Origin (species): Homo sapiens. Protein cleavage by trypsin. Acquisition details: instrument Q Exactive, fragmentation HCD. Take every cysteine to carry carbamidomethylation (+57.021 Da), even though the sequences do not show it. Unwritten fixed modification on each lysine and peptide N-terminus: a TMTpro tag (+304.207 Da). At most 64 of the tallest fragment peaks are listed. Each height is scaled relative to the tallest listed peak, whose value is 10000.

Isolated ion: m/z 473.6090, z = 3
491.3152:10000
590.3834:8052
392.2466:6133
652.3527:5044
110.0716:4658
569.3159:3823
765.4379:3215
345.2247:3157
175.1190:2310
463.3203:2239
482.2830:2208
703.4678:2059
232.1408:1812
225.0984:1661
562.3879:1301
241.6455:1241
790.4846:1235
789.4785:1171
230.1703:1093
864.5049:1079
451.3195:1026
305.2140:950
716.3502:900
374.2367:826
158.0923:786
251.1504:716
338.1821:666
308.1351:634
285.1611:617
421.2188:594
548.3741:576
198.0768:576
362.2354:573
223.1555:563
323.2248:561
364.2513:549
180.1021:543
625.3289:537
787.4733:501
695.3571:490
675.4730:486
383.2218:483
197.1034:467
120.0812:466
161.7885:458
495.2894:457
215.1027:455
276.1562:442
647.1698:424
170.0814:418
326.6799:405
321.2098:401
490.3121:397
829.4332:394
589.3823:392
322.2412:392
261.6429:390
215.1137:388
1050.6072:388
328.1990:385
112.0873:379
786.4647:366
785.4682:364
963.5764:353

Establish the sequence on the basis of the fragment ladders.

The precursor at m/z 473.6090, charge 3+, has a neutral mass of 1417.805 Da.

From the C-terminus, the y series, with water plus one proton (19.018) as its origin:
y1 175.1190: +156.1012 = R
y2 232.1408: +57.0218 = G
y3 345.2247: +113.0839 = L/I
y4 482.2830: +137.0583 = H
y5 569.3159: +87.0329 = S
y6 716.3502: +147.0343 = M(+15.99)
y7 829.4332: +113.0830 = L/I
Delta (MH+ - last y): 589.38 = a gap of unknown composition

b ladder (N-terminus first), start = proton (1.007):
b1 392.2466: +391.2393 = S with the terminal +304.21
b2 491.3152: +99.0686 = V
b3 590.3834: +99.0682 = V
b4 703.4678: +113.0844 = L/I

Result: SVVLM[Oxidation]SHLGR, 1417.804 Da (calculated). Telling L from I takes more than these masses.

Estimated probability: 0.99
Ions assigned: 110.0716 imm(H), 112.0873 imm(R-17), 158.0923 y1-17, 175.1190 y1, 197.1034 int SH-28, 215.1137 y2-17, 223.1555 int HL-28, 225.0984 int SH, 232.1408 y2, 241.6455 y4^2+, 251.1504 int HL, 276.1562 y5-18^2+, 285.1611 y5^2+, 305.2140 whole tag, 328.1990 y3-17, 338.1821 int SHL, 345.2247 y3, 364.2513 a1, 392.2466 b1, 463.3203 a2, 482.2830 y4, 491.3152 b2, 562.3879 a3, 569.3159 y5, 590.3834 b3, 652.3527 y6-64, 675.4730 a4, 703.4678 b4, 716.3502 y6, 765.4379 y7-64, 829.4332 y7, 864.5049 y8-64, 963.5764 y9-64